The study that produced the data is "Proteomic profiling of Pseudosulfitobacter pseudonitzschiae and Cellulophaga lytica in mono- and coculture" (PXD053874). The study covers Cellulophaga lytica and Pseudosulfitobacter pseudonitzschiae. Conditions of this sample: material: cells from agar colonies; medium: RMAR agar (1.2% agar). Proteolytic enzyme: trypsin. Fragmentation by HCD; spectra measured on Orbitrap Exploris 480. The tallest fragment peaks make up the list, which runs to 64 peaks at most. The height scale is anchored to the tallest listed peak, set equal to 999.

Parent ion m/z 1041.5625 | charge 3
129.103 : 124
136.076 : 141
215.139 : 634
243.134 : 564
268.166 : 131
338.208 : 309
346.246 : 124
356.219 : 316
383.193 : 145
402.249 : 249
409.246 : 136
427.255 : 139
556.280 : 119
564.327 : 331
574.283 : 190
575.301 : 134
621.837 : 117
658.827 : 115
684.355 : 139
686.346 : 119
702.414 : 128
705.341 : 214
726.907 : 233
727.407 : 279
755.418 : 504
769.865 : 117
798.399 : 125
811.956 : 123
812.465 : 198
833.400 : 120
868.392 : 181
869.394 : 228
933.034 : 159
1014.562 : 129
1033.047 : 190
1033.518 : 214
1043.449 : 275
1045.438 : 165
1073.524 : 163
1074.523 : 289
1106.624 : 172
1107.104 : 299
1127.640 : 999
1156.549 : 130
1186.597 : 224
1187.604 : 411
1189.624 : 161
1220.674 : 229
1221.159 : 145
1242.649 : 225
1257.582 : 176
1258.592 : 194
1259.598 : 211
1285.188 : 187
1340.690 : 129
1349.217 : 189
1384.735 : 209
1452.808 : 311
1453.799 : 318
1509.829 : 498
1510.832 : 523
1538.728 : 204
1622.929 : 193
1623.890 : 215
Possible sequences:
1. EILAQENIANYGAIIGPLDPQSIQEVAKK	highly likely, 90%
Modifications: none
Error: -0.1 ppm
Explained intensity: 50%
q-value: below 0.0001
Protein match: Peptidoglycan-binding lysin domain protein (Celly_0224, F0RH21)
Location: 523-551
Measured neutral mass: 3121.666 Da
Stretches of unproven order: E1-I2, Q5-E6, I8-I14, P17-L18, P20-I23, Q24-V26, A27-K29
Fragment ions: 129.103 y1-H2O+, 136.076 Imm-Y, 215.139 a2+, 243.134 b2+, 268.166 internal IGP, 338.208 b3-H2O+, 346.246 y3+, 356.219 b3+, 383.193 internal GPLD, 409.246 b4-H2O+, 427.255 b4+, 564.327 y10++, 621.837 y11++, 684.355 b6+, 702.414 y6+, 726.907 y13++, 727.407 y13++ isotope, 755.418 y14++, 798.399 b7+, 811.956 y15++, 812.465 y15++ isotope, 1127.640 y10+, 1452.808 y13+, 1509.829 y14+, 1510.832 y14+ isotope, 1622.929 y15+